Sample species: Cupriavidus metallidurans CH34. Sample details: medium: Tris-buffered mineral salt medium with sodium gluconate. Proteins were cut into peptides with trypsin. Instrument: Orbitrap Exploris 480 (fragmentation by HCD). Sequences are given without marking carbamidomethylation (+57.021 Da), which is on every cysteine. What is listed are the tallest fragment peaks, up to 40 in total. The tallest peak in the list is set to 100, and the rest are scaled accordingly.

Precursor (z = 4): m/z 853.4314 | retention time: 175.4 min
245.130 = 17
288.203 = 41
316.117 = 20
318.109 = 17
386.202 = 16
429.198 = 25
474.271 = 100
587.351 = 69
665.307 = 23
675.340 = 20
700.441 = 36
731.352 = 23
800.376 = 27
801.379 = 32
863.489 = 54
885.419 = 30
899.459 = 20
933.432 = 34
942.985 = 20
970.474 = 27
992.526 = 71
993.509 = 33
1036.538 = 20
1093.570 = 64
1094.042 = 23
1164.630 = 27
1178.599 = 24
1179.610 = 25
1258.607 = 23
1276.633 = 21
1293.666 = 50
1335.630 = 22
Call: VDEALFEELETALLMADAGVEATEYLLGELR
Certainty: 90%
Chemical formula: C151H240N34O53S
Calculated monoisotopic mass: 3409.6851 Da
Precursor error: +3.3 ppm
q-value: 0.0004
Protein: Signal recognition particle receptor FtsY (ftsY, Q1LRQ9)
Protein positions: 70-100
Species: Cupriavidus metallidurans
Neutral mass: 3409.696 Da
Residues the ladder does not order: V1-F6, L9-V20, G28-E29, L30-R31
Fragment ions: y4 at 474.271; y8 at 992.526; y5 at 587.351; y9 at 1093.570; y7 at 863.489; y11 at 1293.666; y2 at 288.203; y6 at 700.441; b8 at 933.432; y10 at 1164.630; int(DEAL) at 429.198; b11-H2O at 1258.607; y11-NH3 at 1276.633; int(DEA) at 316.117; b6 at 675.340; int(LM) at 245.130; int(MAD) at 318.109